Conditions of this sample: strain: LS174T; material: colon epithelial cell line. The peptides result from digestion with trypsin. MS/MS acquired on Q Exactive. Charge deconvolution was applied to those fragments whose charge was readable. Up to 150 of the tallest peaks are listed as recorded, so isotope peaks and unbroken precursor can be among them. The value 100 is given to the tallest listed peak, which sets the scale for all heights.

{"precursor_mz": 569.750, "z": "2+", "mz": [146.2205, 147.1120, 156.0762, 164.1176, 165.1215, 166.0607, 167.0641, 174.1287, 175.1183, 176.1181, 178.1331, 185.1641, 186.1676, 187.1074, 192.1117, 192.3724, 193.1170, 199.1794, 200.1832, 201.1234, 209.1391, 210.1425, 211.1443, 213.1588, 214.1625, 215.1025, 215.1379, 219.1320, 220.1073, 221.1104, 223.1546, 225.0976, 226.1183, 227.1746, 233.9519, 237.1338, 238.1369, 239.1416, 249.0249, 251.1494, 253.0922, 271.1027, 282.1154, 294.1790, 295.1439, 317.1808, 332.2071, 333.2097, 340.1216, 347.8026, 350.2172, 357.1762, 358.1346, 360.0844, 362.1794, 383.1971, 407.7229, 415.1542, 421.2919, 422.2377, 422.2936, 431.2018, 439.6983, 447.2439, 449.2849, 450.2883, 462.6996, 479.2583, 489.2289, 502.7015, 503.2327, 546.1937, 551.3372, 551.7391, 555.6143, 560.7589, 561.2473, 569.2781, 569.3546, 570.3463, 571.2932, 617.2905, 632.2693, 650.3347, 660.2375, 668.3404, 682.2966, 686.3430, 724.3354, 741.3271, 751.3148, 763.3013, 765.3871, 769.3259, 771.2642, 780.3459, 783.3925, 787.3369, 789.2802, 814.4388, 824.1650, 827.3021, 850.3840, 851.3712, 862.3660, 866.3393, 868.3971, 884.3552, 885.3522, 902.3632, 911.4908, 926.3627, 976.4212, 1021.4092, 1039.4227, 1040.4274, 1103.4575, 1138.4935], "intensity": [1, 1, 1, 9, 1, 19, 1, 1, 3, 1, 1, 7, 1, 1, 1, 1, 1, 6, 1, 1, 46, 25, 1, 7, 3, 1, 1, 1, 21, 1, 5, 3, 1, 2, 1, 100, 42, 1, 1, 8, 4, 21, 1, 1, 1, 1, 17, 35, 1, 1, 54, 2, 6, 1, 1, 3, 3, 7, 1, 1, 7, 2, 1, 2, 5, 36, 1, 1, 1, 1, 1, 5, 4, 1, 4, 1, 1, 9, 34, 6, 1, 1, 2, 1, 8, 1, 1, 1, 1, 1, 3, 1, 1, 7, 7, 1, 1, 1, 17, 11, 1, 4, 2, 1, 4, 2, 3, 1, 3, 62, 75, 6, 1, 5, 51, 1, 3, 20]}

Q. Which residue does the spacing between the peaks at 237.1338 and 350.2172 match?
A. The gap is 113.0834, which matches leucine or isoleucine (L/I), residue mass 113.0841.

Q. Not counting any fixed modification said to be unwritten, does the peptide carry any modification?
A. No, none.

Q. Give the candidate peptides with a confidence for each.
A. VHLENMGSHD (almost certain, 99%)

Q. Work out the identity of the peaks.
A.
mz,ion
271.1027,y2
358.1346,y3
415.1542,y4
546.1937,y5
660.2375,y6
789.2802,y7
902.3632,y8
1039.4227,y9
237.1338,b2
350.2172,b3
479.2583,b4
724.3354,b6
868.3971,b8
503.2327,b9++
253.0922,y2-H2O
340.1216,y3-H2O
771.2642,y7-H2O
884.3552,y8-H2O
1021.4092,y9-H2O
332.2071,b3-H2O
850.3840,b8-H2O
851.3712,b8-NH3
209.1391,a2
1138.4935,precursor
223.1546,internal-HL-CO
225.0976,internal-SH
251.1494,internal-HL
357.1762,internal-LEN
1040.4274,y9 isotope

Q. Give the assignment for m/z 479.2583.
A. The ion b4 gives the peak at m/z 479.2583; it corresponds to the first 4 residues (VHLE), charge 1+.

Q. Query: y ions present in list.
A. y2, y3, y4, y5, y6, y7, y8 and y9.

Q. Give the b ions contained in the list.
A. b2, b3, b4, b6, b8 and b9.